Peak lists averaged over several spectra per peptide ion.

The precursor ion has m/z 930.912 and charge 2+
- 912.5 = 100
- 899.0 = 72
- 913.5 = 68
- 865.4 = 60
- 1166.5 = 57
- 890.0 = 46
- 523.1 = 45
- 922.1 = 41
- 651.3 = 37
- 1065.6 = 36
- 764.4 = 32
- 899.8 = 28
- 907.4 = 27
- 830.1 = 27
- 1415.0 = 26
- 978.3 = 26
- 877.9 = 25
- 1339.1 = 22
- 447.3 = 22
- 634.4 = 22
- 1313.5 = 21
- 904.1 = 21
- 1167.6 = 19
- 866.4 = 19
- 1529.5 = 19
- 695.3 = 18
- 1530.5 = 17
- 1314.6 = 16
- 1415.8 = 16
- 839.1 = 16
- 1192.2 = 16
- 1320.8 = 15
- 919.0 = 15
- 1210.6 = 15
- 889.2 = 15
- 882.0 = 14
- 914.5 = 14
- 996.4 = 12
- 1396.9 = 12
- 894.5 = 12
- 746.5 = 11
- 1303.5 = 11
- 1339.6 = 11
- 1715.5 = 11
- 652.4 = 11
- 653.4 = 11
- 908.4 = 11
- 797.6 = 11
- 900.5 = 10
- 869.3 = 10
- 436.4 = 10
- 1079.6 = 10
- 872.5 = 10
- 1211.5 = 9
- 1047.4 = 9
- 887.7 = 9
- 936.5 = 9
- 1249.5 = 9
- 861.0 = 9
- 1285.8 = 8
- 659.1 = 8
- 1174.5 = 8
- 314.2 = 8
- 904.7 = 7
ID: SPFDTM[Oxidation]TEATLQSSSDK
How sure: 0.99
Theoretical neutral mass: 1859.8095 Da; Matched intensity: 46%
Annotated peaks: 314.2 b3-H2O, 436.4 y4, 447.3 b4, 523.1 y5, 651.3 y6, 652.4 y6 isotope, 695.3 b6, 764.4 y7, 839.1 y15^2, 865.4 y8, 866.4 y8 isotope, 887.7 y16^2, 907.4 b8-H2O, 908.4 b8-H2O isotope, 922.1 prec-H2O^2, 936.5 y9, 978.3 b9-H2O, 996.4 b9, 1047.4 y10-H2O, 1065.6 y10, 1166.5 y11, 1167.6 y11 isotope, 1210.6 b11, 1211.5 b11 isotope, 1313.5 y12, 1314.6 y12 isotope, 1529.5 y14, 1530.5 y14 isotope

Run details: Sample organism: Schizosaccharomyces pombe. The fragmentation method was CID. Expect fragment mass errors of up to 0.5 m/z.